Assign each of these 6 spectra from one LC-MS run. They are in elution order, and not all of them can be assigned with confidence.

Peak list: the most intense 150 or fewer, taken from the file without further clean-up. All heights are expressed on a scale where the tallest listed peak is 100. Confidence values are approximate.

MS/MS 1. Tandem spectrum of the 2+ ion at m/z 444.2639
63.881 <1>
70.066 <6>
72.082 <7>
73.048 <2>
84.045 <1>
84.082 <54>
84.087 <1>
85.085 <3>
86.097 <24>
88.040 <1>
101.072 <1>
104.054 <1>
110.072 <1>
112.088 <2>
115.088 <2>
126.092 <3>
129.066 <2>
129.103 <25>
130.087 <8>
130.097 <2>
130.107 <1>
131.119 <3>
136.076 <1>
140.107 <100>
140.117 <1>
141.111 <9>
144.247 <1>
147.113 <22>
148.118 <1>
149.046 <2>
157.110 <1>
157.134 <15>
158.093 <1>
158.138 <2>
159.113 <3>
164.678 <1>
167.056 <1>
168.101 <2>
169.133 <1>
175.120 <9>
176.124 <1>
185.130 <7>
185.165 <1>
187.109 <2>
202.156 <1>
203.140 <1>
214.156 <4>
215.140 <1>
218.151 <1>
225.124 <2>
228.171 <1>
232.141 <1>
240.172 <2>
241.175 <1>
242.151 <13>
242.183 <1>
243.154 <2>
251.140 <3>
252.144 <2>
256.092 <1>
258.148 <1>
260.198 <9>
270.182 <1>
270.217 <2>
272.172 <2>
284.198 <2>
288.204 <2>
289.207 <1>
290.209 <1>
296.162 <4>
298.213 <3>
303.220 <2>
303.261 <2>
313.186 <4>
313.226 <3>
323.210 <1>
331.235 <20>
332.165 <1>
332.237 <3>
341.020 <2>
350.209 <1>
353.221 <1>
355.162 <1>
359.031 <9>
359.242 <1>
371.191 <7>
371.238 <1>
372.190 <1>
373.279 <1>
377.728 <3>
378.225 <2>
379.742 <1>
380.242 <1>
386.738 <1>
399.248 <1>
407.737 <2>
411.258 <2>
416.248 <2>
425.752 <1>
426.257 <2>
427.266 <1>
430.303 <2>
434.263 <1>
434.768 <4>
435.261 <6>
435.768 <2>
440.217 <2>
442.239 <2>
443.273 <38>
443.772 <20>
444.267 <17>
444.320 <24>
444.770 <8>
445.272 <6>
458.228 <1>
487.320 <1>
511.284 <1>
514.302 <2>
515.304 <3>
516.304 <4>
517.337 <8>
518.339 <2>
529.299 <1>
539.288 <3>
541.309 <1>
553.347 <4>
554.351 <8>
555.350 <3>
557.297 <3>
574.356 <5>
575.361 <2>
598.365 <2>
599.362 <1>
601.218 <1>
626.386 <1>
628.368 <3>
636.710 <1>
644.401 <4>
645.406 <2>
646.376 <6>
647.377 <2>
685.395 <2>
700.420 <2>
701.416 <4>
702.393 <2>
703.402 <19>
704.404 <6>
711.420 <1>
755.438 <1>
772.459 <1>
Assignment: (+56.03)-KGESVK(+56.03)K
How sure: tentative
Could also be: K(+56.03)GESVK(+56.03)K, doubtful
The fragments leave the site open.
From protein: Poly(rC)-binding protein 2 (PCBP2, Q15366)
Residues: 32-38
Assigned peaks (first sequence): imm. V at 72.082, imm. E-H2O at 84.045, imm. K-NH3 at 84.082, imm. K-NH3 iso1 at 85.085, y1-H2O at 129.103, y1-NH3 at 130.087, y1-H2O iso1 at 130.107, y1 at 147.113, y1 iso1 at 148.118, a1 at 157.134, a1 iso1 at 158.138, b1 at 185.130, a2 at 214.156, b2-NH3 at 225.124, b2 at 242.151, b2 iso1 at 243.154, y2-H2O at 313.226, y2 at 331.235, y2 iso1 at 332.237, b3 at 371.191, y3 at 430.303, p-H2O++ at 435.261, b4-H2O at 440.217, p++ at 444.267, p++ iso1 at 444.770, p++ iso2 at 445.272, b4 at 458.228, y4 at 517.337, y4 iso1 at 518.339, a5 at 529.299, b5-H2O at 539.288, b5 at 557.297, y5-H2O at 628.368, y5 at 646.376, y5 iso1 at 647.377, y6-H2O at 685.395, y6 at 703.402, y6 iso1 at 704.404

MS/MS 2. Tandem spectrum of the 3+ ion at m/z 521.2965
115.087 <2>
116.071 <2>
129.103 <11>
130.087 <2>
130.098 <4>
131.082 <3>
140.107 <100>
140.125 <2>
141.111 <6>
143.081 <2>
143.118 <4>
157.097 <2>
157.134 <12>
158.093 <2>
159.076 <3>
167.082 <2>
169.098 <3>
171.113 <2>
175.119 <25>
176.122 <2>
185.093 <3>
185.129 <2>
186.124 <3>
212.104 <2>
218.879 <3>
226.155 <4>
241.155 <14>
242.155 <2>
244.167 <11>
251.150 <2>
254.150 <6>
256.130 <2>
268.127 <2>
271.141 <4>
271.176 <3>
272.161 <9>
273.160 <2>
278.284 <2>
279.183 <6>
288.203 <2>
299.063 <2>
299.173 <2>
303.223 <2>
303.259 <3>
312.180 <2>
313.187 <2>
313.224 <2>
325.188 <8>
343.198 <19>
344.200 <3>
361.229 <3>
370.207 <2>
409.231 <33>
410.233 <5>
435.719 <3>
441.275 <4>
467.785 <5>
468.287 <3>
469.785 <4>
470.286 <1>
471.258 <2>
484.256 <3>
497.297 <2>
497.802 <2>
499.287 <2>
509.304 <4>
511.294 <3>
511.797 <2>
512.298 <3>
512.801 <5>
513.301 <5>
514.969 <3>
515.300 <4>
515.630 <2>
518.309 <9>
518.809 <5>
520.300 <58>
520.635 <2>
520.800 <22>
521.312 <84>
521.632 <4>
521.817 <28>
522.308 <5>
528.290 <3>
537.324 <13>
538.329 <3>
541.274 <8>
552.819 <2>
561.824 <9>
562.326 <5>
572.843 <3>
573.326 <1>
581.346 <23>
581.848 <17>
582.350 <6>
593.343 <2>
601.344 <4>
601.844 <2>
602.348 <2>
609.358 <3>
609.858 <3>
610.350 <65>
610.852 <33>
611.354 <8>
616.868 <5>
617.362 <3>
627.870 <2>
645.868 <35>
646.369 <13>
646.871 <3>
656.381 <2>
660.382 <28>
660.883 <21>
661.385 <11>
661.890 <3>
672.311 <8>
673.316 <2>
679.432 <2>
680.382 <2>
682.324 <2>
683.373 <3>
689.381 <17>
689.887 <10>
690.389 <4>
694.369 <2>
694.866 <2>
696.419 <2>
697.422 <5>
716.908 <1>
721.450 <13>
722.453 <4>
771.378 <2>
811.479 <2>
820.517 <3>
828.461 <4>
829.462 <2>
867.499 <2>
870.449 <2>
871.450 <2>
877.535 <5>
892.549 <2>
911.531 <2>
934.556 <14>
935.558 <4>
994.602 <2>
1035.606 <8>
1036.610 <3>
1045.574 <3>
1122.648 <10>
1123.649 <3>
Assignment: K(+56.03)SAPSTGGVK(+56.03)KPHR
How sure: leaning
Could also be: (+56.03)-KSAPSTGGVK(+56.03)KPHR, doubtful; K(+56.03)SAPSTGGVKK(+56.03)PHR, doubtful
The fragments leave the site open.
From protein: Histone H3.3 (H3-3A, P84243)
Residues: 28-41
Assigned peaks (first sequence): internal GV-CO at 129.103, internal SA-CO at 131.082, internal GV at 157.097, a1 at 157.134, y1-NH3 at 158.093, internal SA at 159.076, internal PS-H2O at 167.082, internal AP at 169.098, y1 at 175.119, y1 iso1 at 176.122, internal PS at 185.093, internal KP at 226.155, a2 at 244.167, b2-H2O at 254.150, internal SAP at 256.130, b2 at 272.161, y2 at 312.180, internal K(+56.03)K at 313.224, b3-H2O at 325.188, b3 at 343.198, b3 iso1 at 344.200, y5++ at 361.229, y3 at 409.231, y3 iso1 at 410.233, y8++ at 467.785, y8++ iso1 at 468.287, y9-H2O++ at 509.304, p-H2O+++ at 515.300, p-H2O+++ iso1 at 515.630, y9++ at 518.309, y9++ iso1 at 518.809, y4 at 537.324, y4 iso1 at 538.329, y10-H2O++ at 552.819, y10++ at 561.824, y10++ iso1 at 562.326, y11-H2O++ at 601.344, y11-H2O++ iso1 at 601.844, y11-H2O++ iso2 at 602.348, y11++ at 610.350, y11++ iso1 at 610.852, y11++ iso2 at 611.354, y12++ at 645.868, y12++ iso1 at 646.369, y12++ iso2 at 646.871, y13-H2O++ at 680.382, y13++ at 689.381, y13++ iso1 at 689.887, y13++ iso2 at 690.389, y5 at 721.450, y5 iso1 at 722.453, y6 at 820.517, y7 at 877.535, y8 at 934.556, y8 iso1 at 935.558, y9 at 1035.606, y9 iso1 at 1036.610, y10 at 1122.648, y10 iso1 at 1123.649

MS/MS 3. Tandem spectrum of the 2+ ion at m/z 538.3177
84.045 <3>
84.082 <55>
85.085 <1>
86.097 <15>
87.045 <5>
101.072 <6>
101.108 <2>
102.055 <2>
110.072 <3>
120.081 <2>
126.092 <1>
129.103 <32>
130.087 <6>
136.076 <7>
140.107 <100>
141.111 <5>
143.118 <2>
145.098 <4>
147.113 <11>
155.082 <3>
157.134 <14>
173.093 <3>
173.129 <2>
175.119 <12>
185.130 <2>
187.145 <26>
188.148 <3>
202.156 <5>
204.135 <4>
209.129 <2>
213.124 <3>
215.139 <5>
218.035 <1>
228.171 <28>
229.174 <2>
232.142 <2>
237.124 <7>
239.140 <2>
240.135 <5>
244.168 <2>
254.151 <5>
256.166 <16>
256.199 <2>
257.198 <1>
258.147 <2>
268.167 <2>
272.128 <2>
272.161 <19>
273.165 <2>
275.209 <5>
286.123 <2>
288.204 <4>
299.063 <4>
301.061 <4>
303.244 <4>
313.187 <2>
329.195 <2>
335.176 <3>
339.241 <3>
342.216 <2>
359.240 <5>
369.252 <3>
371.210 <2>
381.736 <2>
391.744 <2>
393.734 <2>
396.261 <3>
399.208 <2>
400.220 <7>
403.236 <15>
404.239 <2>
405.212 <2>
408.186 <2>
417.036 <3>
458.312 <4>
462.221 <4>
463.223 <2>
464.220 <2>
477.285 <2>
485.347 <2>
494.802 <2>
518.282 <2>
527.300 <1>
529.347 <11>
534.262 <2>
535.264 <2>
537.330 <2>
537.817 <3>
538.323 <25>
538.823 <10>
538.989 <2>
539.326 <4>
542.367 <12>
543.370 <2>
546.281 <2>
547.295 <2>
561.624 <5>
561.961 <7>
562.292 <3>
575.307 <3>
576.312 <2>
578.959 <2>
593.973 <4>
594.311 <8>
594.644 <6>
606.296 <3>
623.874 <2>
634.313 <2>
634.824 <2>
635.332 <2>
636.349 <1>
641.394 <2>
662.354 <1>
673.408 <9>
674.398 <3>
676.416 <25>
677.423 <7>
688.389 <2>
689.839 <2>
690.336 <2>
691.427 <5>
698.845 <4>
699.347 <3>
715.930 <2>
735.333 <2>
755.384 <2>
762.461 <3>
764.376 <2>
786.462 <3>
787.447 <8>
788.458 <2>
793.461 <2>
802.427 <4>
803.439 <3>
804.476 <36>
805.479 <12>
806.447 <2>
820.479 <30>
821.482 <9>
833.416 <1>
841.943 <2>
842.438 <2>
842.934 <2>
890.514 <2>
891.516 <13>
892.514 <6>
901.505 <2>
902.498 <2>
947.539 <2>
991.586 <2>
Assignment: SK(+56.03)QFAVK(+56.03)R
How sure: fairly confident
Precursor error: +2.1 ppm
Intensity explained: 19%
From protein: Sorting nexin-1 (SNX1, Q13596)
Residues: 178-185
Assigned peaks: imm. Q-NH3 at 84.045, imm. Q at 101.072, imm. F at 120.081, y1 at 175.119, a2 at 244.168, b2-H2O at 254.151, b2 at 272.161, b2 iso1 at 273.165, y2-NH3 at 342.216, y2 at 359.240, b3 at 400.220, y3 at 458.312, y7++ at 494.802, y4 at 529.347, b4 at 547.295, y5 at 676.416, y5 iso1 at 677.423, y6-NH3 at 787.447, y6 at 804.476, y6 iso1 at 805.479

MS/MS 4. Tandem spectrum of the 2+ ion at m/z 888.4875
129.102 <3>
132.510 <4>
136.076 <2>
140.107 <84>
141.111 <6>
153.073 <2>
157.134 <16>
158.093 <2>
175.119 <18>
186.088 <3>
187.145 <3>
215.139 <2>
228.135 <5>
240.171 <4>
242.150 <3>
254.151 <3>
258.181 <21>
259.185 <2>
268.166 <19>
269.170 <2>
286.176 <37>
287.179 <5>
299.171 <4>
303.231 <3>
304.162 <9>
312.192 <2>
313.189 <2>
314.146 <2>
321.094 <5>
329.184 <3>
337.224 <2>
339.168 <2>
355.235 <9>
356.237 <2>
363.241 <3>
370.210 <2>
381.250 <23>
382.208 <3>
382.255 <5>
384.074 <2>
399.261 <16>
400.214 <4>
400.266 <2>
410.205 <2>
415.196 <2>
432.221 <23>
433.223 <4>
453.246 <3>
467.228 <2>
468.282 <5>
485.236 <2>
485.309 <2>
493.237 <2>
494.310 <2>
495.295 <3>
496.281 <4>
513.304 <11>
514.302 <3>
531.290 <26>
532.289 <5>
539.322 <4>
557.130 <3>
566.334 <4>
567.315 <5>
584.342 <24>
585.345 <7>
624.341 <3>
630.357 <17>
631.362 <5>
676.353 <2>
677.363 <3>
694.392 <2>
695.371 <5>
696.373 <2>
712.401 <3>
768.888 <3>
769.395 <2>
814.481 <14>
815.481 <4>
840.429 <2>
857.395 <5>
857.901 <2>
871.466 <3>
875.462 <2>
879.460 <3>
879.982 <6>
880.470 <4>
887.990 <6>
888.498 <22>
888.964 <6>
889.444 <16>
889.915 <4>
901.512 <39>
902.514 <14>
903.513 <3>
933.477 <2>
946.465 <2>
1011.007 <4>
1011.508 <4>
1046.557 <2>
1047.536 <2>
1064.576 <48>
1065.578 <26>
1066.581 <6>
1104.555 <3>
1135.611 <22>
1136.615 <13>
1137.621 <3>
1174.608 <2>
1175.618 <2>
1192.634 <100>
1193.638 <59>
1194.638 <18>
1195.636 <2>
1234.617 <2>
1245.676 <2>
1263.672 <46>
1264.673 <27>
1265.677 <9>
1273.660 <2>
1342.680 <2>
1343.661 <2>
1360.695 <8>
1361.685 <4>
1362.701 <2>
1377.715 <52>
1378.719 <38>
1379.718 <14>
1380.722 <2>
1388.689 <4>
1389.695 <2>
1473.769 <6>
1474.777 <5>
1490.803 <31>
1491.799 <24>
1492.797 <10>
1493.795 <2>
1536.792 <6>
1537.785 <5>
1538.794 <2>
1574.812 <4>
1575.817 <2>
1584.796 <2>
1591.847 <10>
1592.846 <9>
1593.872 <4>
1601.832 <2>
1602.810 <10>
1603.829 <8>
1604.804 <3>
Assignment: K(+56.03)TLNAGAYSK(+56.03)VVQER
How sure: fairly confident
Precursor error: +1.5 ppm
Intensity explained: 76%
From protein: Palmitoyl-protein thioesterase 1 (PPT1, P50897)
Residues: 165-179
Assigned peaks: imm. Y at 136.076, a1 at 157.134, y1-NH3 at 158.093, y1 at 175.119, internal NA at 186.088, internal TL-CO at 187.145, internal TL at 215.139, internal LN at 228.135, a2 at 258.181, a2 iso1 at 259.185, b2-H2O at 268.166, b2-H2O iso1 at 269.170, b2 at 286.176, b2 iso1 at 287.179, internal LNA at 299.171, y2 at 304.162, internal NAGA at 314.146, internal TLN at 329.184, b3-H2O at 381.250, b3-H2O iso1 at 382.255, b3 at 399.261, b3 iso1 at 400.266, y3-NH3 at 415.196, y3 at 432.221, y3 iso1 at 433.223, a4 at 485.309, b4-H2O at 495.295, b4-NH3 at 496.281, b4 at 513.304, b4 iso1 at 514.302, y4 at 531.290, y4 iso1 at 532.289, b5-H2O at 566.334, b5-NH3 at 567.315, b5 at 584.342, b5 iso1 at 585.345, b6-NH3 at 624.341, y5 at 630.357, y5 iso1 at 631.362, b7-H2O at 694.392, b7-NH3 at 695.371, b7-NH3 iso1 at 696.373, b7 at 712.401, y6 at 814.481, y6 iso1 at 815.481, b8 at 875.462, p-NH3++ at 879.982, y7 at 901.512, y7 iso1 at 902.514, y7 iso2 at 903.513, y8-H2O at 1046.557, y8 at 1064.576, y8 iso1 at 1065.578, y8 iso2 at 1066.581, y9 at 1135.611, y9 iso1 at 1136.615, y9 iso2 at 1137.621, y10-NH3 at 1175.618, y10 at 1192.634, y10 iso1 at 1193.638, y10 iso2 at 1194.638, y10 iso3 at 1195.636, b11 at 1245.676, y11 at 1263.672, y11 iso1 at 1264.673, y11 iso2 at 1265.677, y12-NH3 at 1360.695, y12 at 1377.715, y12 iso1 at 1378.719, y12 iso2 at 1379.718, y12 iso3 at 1380.722, y13-NH3 at 1473.769, y13-NH3 iso1 at 1474.777, y13 at 1490.803, y13 iso1 at 1491.799, y13 iso2 at 1492.797, y13 iso3 at 1493.795, y14-NH3 at 1574.812, y14-NH3 iso1 at 1575.817, y14 at 1591.847, y14 iso1 at 1592.846

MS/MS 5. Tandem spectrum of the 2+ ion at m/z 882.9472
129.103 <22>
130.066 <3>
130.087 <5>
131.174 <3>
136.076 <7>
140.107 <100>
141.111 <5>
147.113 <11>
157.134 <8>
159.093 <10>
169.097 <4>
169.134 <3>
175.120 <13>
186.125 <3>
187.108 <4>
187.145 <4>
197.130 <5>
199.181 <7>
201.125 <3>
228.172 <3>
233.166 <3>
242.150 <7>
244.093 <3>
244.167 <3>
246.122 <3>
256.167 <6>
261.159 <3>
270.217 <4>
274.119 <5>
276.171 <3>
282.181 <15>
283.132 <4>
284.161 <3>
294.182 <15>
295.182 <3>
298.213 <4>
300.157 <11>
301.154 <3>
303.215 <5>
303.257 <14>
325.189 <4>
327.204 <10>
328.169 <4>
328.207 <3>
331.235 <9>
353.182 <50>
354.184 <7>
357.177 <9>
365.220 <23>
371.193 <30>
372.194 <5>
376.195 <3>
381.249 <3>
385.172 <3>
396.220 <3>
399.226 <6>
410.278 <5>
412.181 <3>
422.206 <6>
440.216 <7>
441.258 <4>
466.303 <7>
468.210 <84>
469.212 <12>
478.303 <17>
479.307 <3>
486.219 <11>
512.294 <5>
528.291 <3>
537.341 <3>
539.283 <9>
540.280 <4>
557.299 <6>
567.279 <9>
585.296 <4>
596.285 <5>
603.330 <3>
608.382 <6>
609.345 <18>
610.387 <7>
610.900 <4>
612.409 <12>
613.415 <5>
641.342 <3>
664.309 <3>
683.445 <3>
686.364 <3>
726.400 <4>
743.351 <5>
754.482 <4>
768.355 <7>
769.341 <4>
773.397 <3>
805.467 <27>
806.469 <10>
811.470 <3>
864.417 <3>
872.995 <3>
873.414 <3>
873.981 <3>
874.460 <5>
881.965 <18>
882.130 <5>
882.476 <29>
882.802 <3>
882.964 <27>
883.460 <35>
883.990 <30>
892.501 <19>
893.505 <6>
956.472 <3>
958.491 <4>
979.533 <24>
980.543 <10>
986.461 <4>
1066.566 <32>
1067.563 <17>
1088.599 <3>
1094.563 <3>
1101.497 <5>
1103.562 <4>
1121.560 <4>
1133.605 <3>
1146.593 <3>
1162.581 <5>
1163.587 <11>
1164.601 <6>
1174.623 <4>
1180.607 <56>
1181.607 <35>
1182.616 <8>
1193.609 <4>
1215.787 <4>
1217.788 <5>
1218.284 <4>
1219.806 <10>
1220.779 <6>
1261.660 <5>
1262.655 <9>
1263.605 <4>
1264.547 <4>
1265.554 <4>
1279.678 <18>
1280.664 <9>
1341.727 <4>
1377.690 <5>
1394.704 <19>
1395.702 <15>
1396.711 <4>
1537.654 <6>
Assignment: EGK(+56.03)DVNSSSPVMLAFK
How sure: fairly confident
Precursor error: +2.0 ppm
Intensity explained: 52%
From protein: Translin-associated protein X (TSNAX, Q99598)
Residues: 25-40
Assigned peaks: y1-H2O at 129.103, y1-NH3 at 130.087, y1 at 147.113, internal PV-CO at 169.134, internal PV at 197.130, internal GK(+56.03) at 242.150, y2-H2O at 276.171, internal SPV at 284.161, y2 at 294.182, internal K(+56.03)D at 300.157, internal VNS at 301.154, internal PVM at 328.169, b3-H2O at 353.182, b3-H2O iso1 at 354.184, internal GK(+56.03)D at 357.177, y3 at 365.220, b3 at 371.193, b3 iso1 at 372.194, internal K(+56.03)DV at 399.226, internal PVML at 441.258, b4-H2O at 468.210, b4-H2O iso1 at 469.212, y4 at 478.303, y4 iso1 at 479.307, b4 at 486.219, internal PVMLA at 512.294, a5 at 557.299, b5-H2O at 567.279, b5 at 585.296, y5 at 609.345, b7-H2O at 768.355, b7-NH3 at 769.341, y7 at 805.467, y7 iso1 at 806.469, y8 at 892.501, y8 iso1 at 893.505, y9 at 979.533, y9 iso1 at 980.543, y10 at 1066.566, y10 iso1 at 1067.563, y11-NH3 at 1163.587, y11 at 1180.607, y11 iso1 at 1181.607, y11 iso2 at 1182.616, y12-H2O at 1261.660, y12-NH3 at 1262.655, y12 at 1279.678, y13-NH3 at 1377.690, y13 at 1394.704, y13 iso1 at 1395.702, y13 iso2 at 1396.711

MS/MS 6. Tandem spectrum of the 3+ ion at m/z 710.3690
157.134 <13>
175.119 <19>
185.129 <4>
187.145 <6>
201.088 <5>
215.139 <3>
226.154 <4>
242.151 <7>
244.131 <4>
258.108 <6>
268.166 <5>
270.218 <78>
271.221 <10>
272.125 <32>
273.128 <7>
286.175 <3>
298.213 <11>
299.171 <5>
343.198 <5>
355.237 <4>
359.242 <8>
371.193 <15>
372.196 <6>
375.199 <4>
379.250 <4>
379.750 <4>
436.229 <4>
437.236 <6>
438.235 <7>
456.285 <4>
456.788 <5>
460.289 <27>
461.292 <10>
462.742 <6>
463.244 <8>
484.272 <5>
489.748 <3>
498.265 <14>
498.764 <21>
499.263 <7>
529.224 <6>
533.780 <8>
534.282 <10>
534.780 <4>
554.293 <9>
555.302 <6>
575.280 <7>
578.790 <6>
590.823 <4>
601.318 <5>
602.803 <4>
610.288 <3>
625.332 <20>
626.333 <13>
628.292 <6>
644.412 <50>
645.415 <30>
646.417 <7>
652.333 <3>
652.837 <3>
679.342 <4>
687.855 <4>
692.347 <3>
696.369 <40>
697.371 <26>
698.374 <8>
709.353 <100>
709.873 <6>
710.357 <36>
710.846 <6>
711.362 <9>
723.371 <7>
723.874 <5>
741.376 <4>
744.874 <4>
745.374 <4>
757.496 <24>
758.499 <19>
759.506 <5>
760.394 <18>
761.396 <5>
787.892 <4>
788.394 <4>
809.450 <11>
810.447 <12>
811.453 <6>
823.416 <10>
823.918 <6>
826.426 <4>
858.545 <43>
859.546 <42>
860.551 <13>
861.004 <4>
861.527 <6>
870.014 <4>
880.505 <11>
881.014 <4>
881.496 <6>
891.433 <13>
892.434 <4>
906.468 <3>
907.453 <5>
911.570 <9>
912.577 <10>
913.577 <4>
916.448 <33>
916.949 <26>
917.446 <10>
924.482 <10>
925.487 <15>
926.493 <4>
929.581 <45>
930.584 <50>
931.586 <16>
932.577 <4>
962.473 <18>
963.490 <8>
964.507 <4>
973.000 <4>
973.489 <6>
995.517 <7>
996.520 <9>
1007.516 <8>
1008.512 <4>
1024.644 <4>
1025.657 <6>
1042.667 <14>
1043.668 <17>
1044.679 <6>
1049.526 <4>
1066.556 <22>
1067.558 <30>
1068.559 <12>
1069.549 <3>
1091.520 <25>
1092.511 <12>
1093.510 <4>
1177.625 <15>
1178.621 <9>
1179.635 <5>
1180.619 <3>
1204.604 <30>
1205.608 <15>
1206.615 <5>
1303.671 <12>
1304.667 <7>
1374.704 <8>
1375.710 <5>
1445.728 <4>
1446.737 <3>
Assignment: K(+56.03)IGEAEAAVIEAMGKAEAER
How sure: fairly confident
Precursor error: +0.8 ppm
Intensity explained: 32%
From protein: Flotillin-2 (FLOT2, Q14254)
Residues: 321-340
Assigned peaks: a1 at 157.134, y1 at 175.119, internal AAV at 242.151, internal GEA at 258.108, a2 at 270.218, a2 iso1 at 271.221, internal AEA at 272.125, internal AEA iso1 at 273.128, b2 at 298.213, b3 at 355.237, internal IGEA at 371.193, internal IGEA iso1 at 372.196, y3 at 375.199, a4 at 456.285, b4 at 484.272, y5 at 575.280, y11++ at 602.803, y12++ at 652.333, y12++ iso1 at 652.837, y13-NH3++ at 679.342, y13++ at 687.855, y14++ at 723.371, y14++ iso1 at 723.874, y7 at 760.394, y7 iso1 at 761.396, y15++ at 787.892, y15++ iso1 at 788.394, y16++ at 823.416, y16++ iso1 at 823.918, b8 at 826.426, y8 at 891.433, y8 iso1 at 892.434, y18-H2O++ at 907.453, y18++ at 916.448, y18++ iso1 at 916.949, y18++ iso2 at 917.446, b9 at 925.487, b9 iso1 at 926.493, y9 at 962.473, y19++ at 973.000, y10 at 1091.520, y11 at 1204.604, y11 iso1 at 1205.608, y11 iso2 at 1206.615, y12 at 1303.671, y12 iso1 at 1304.667, y13 at 1374.704, y13 iso1 at 1375.710, y14 at 1445.728, y14 iso1 at 1446.737

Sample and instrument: The sample material stems from Homo sapiens. The sample: strain: U2OS; material: cells (histone gel bands from total extract). The enzyme used for digestion was trypsin. Fragmentation by HCD; spectra measured on Q Exactive HF.